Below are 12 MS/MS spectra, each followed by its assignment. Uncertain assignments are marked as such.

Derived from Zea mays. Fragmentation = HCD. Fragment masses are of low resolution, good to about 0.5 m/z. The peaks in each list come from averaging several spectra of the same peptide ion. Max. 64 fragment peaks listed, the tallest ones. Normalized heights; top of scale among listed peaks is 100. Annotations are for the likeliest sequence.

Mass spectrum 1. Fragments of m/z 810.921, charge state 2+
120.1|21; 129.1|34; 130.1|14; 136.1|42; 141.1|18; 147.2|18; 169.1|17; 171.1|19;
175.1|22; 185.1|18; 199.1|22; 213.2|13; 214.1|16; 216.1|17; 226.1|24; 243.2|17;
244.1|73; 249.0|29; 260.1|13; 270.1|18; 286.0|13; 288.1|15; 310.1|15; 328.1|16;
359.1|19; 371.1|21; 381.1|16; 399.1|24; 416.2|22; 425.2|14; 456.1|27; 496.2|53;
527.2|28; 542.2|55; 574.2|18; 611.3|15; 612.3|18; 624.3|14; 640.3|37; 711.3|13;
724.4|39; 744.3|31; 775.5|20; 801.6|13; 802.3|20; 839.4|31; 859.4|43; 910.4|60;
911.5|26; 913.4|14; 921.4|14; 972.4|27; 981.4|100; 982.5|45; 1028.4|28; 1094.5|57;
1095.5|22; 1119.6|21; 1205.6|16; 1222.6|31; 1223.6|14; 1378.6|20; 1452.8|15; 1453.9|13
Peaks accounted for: 175.1: y1; 288.1: y2; 425.2: y3; 496.2: y4; 611.3: y5; 724.4: y6; 839.4: y7; 910.4: y8; 981.4: y9; 1094.5: y10; 1222.6: y11; 1452.8: y13; 775.5: y14(2+); 169.1: b2; 270.1: b3; 399.1: b4; 527.2: b5; 640.3: b6; 711.3: b7; 1205.6: y11-17; 381.1: b4-18; 141.1: a2; 371.1: a4; 612.3: a6; 911.5: y8 13C; 982.5: y9 13C; 1095.5: y10 13C; 1223.6: y11 13C; 1453.9: y13 13C
Interpretation: APTEQLAADLDAHIR
Reliability: firm, 99%
Next best: n/a
Elemental formula: C69H113N21O24

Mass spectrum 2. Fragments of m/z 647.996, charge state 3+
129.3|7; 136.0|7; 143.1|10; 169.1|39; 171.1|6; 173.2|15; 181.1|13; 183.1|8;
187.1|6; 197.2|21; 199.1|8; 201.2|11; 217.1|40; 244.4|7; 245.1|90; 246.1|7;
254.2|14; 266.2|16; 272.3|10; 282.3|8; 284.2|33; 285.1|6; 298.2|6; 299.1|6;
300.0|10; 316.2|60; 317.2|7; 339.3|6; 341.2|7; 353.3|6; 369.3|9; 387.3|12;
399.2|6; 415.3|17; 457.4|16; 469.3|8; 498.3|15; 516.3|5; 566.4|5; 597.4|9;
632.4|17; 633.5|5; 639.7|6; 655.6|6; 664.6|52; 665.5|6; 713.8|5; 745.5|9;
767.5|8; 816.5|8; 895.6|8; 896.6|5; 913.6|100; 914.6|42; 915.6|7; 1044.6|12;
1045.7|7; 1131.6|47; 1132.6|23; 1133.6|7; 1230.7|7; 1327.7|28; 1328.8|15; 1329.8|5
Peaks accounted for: 284.2: y2; 341.2: y3; 171.1: y3(2+); 469.3: y4; 632.4: y5; 745.5: y6; 816.5: y7; 913.6: y8; 457.4: y8(2+); 1044.6: y9; 1131.6: y10; 566.4: y10(2+); 1230.7: y11; 1327.7: y12; 664.6: y12(2+); 245.1: b2; 316.2: b3; 415.3: b4; 516.3: b5; 266.2: y2-18; 895.6: y8-18; 298.2: b3-18; 498.3: b5-18; 597.4: b6-18; 217.1: a2; 387.3: a4; 633.5: y5 13C; 896.6: y8-18 13C; 914.6: y8 13C; 1045.7: y9 13C; 1132.6: y10 13C; 1328.8: y12 13C
Interpretation: DEAVTVPVSMPAIYQGHK
Reliability: firm, 99%
Next best: n/a
Elemental formula: C86H136N22O27S

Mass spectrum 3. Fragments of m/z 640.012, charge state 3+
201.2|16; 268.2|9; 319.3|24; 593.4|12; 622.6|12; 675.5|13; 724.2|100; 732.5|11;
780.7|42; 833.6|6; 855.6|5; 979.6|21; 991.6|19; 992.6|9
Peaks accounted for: 319.3: y3; 991.6: y9; 724.2: y14(2+); 780.7: y15(2+); 675.5: y13(2+) or b14(2+); 992.6: y9 13C
Interpretation: ASSILPAMVGHTIAIHN(+0.98)GK
Reliability: good, 90%
Next best: n/a
Elemental formula: C84H140N24O25S | From protein: Small ribosomal subunit protein uS19c (rps19-A, P06588) | Species: Zea mays

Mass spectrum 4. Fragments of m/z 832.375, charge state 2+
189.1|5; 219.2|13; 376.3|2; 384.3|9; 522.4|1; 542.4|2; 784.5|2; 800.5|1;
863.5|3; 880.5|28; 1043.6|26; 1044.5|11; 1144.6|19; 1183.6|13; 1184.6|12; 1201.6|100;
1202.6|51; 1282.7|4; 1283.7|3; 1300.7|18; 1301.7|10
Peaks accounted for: 880.5: y7; 1043.6: y8; 1144.6: y9; 1201.6: y10; 1300.7: y11; 784.5: b7; 384.3: y3-17; 863.5: y7-17; 1183.6: y10-18; 1282.7: y11-18; 189.1: a2; 1202.6: y10 13C; 1301.7: y11 13C
Interpretation: DTFVGTYNYMAPER
Reliability: good, 90%
Next best: n/a
Elemental formula: C74H106N18O24S

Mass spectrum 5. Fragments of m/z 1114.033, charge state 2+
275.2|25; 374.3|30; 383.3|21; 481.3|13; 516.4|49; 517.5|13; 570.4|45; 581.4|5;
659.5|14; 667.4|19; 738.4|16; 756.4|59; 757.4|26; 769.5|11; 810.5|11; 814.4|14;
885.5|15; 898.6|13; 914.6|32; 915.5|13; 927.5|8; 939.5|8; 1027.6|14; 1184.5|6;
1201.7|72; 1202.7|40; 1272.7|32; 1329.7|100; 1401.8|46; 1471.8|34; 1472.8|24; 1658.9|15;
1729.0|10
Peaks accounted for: 275.2: y2; 374.3: y3; 516.4: y5; 914.6: y10; 1201.7: y13; 1272.7: y14; 1329.7: y15; 1471.8: y17; 1729.0: y20; 570.4: b7; 756.4: b9; 898.6: b11; 769.5: y8-17; 1184.5: y13-17; 481.3: b6-18; 667.4: b8-18; 738.4: b9-18; 927.5: a12; 517.5: y5 13C; 757.4: b9 13C; 915.5: y10 13C; 1202.7: y13 13C; 1472.8: y17 13C
Interpretation: DAAVAAADAAAGAGDDAGQAAAAVQK
Reliability: good, 90%
Next best: n/a
Elemental formula: C90H147N29O37

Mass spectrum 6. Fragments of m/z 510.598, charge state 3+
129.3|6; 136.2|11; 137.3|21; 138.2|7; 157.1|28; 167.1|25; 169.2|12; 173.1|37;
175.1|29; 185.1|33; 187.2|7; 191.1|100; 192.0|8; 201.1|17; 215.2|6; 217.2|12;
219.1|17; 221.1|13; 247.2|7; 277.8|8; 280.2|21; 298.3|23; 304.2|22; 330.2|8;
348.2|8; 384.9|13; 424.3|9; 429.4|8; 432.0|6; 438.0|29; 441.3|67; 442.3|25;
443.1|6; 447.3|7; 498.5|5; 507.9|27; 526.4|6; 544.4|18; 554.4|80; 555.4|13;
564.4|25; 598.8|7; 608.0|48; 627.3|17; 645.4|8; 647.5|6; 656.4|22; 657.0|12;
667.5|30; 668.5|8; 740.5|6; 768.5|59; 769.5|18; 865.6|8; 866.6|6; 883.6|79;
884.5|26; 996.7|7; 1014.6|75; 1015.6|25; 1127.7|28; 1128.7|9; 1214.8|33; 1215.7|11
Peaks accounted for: 175.1: y1; 304.2: y2; 441.3: y3; 221.1: y3(2+); 554.4: y4; 277.8: y4(2+); 667.5: y5; 768.5: y6; 384.9: y6(2+); 883.6: y7; 1014.6: y8; 507.9: y8(2+); 1127.7: y9; 564.4: y9(2+); 1214.8: y10; 608.0: y10(2+); 656.4: y11(2+); 438.0: y11(3+); 219.1: b2; 424.3: y3-17; 865.6: y7-18; 996.7: y8-18; 201.1: b2-18; 298.3: b3-18; 191.1: a2; 555.4: y4 13C; 668.5: y5 13C; 769.5: y6 13C; 884.5: y7 13C; 1015.6: y8 13C; 1128.7: y9 13C; 1215.7: y10 13C
Interpretation: AFPSLMDTLLHER
Reliability: firm, 99%
Next best: n/a
Elemental formula: C68H108N18O20S

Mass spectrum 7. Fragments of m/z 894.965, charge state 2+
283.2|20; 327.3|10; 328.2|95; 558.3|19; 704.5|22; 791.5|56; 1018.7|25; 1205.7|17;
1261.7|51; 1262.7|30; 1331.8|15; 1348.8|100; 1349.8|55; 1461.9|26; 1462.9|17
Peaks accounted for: 704.5: y6; 791.5: y7; 1018.7: y9; 1261.7: y12; 1348.8: y13; 1461.9: y14; 328.2: b3; 1331.8: y13-17; 1262.7: y12 13C; 1349.8: y13 13C; 1462.9: y14 13C
Interpretation: DVIISGGENISSLEVEK
Reliability: good, 90%
Next best: n/a
Elemental formula: C76H129N19O30

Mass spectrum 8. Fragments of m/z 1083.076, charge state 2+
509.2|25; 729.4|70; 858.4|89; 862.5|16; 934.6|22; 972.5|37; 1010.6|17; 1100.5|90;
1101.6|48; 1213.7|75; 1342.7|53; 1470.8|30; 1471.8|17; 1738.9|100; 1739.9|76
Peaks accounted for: 729.4: y7; 858.4: y8; 1100.5: y10; 1213.7: y11; 1342.7: y12; 1470.8: y13; 1738.9: y16; 934.6: y17(2+); 1101.6: y10 13C; 1471.8: y13 13C; 1739.9: y16 13C
Interpretation: AIIEPGNQELEIESGPISLR
Reliability: good, 90%
Next best: n/a
Elemental formula: C94H157N25O33

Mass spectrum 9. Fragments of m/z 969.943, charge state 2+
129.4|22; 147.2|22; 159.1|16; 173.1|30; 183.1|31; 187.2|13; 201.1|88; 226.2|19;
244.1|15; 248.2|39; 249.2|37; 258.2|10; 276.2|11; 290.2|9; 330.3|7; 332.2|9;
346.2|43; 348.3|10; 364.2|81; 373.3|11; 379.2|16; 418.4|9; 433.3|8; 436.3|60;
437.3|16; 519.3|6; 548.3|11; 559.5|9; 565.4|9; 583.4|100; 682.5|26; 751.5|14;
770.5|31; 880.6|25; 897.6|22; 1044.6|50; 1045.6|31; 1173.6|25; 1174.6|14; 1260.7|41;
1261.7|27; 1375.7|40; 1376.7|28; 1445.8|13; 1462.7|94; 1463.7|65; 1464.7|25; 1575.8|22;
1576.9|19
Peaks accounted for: 147.2: y1; 248.2: y2; 379.2: y3; 436.3: y4; 583.4: y5; 682.5: y6; 897.6: y8; 1044.6: y9; 1173.6: y10; 1260.7: y11; 1375.7: y12; 1462.7: y13; 1575.8: y14; 201.1: b2; 364.2: b3; 418.4: y4-18; 565.4: y5-18; 751.5: y7-18; 880.6: y8-17; 183.1: b2-18; 346.2: b3-18; 173.1: a2; 437.3: y4 13C; 1045.6: y9 13C; 1174.6: y10 13C; 1261.7: y11 13C; 1376.7: y12 13C; 1463.7: y13 13C; 1576.9: y14 13C
Interpretation: EAYLSDSEFQSVFGMTK
Reliability: firm, 99%
Next best: n/a
Elemental formula: C86H127N19O30S

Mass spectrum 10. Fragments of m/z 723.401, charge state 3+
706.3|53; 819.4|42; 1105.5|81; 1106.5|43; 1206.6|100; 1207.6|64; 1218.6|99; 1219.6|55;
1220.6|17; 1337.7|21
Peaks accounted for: 1206.6: y10; 1337.7: y11; 1207.6: y10 13C
Interpretation: EALAVPLHMPLTIELDLHR
Reliability: tentative, 60%
Next best: n/a

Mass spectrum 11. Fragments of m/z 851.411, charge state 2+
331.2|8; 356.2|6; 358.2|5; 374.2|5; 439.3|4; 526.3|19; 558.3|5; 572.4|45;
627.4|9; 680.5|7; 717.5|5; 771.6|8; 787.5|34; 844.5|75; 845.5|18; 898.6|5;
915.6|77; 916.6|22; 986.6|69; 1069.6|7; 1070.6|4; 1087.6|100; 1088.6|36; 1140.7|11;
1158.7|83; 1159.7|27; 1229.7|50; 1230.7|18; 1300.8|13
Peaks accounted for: 572.4: y5; 787.5: y7; 844.5: y8; 915.6: y9; 986.6: y10; 1087.6: y11; 1158.7: y12; 1229.7: y13; 1300.8: y14; 1069.6: y11-18; 1140.7: y12-18; 771.6: y17-18(2+); 526.3: b7-18; 374.2: a5; 845.5: y8 13C; 916.6: y9 13C; 1088.6: y11 13C; 1159.7: y12 13C; 1230.7: y13 13C
Interpretation: AASN(+0.98)GAAATAAGTNPSVNR
Reliability: firm, 99%
Next best: n/a
Elemental formula: C67H112N24O28

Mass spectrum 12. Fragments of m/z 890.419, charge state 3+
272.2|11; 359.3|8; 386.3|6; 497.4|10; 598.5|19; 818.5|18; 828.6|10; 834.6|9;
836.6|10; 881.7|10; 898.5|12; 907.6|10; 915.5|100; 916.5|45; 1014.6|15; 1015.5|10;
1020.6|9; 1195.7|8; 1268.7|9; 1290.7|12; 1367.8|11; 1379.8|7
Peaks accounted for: 818.5: y7; 915.5: y8; 1014.6: y9; 1290.7: y11; 1195.7: b11; 598.5: b11(2+); 1379.8: b13; 828.6: b15(2+); 386.3: y3-18; 272.2: b2-17; 497.4: b9-18(2+); 898.5: y8-17 or y16(2+); 916.5: y8 13C; 1015.5: y9 13C
Interpretation: C(+57.02)QADSPNTHIALAFEVPGGWNQEK
Reliability: good, 90%
Next best: n/a
Elemental formula: C116H173N33O38S